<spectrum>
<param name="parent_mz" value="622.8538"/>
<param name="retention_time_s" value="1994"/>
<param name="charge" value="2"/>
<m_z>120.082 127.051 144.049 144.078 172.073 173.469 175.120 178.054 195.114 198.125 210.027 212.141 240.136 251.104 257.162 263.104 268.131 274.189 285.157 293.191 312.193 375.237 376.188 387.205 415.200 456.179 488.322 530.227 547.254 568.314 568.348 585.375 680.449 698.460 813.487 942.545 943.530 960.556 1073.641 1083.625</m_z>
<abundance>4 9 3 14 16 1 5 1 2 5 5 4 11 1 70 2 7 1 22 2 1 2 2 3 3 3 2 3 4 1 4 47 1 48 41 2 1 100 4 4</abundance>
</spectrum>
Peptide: [+57.0215]-NLFDLPLTVR, probability 70%
Neutral mass: 1243.693 Da
Annotated peaks: 175.120 y1+, 274.189 y2+, 375.237 y3+, 488.322 y4+, 585.375 y5+, 293.191 y5++, 698.460 y6+, 813.487 y7+, 960.556 y8+, 1073.641 y9+, 172.073 b1+, 285.157 b2+, 547.254 b4+, 568.348 y5-NH3+, 680.449 y6-H2O+, 942.545 y8-H2O+, 943.530 y8-NH3+, 268.131 b2-NH3+, 415.200 b3-NH3+, 530.227 b4-NH3+, 144.078 a1+, 257.162 a2+, 263.104 FD internal, 312.193 PLT internal, 376.188 LFD internal, 120.082 Imm-F

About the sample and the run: Organism: Candidatus Kuenenia stuttgartensis. The sample: run type: fraction series; strain: CSTR1; material: cell extract; extract: size exclusion fraction F4 (0.5 mL); fraction: F4. Digestion was done with trypsin. Acquired on Orbitrap Fusion with HCD.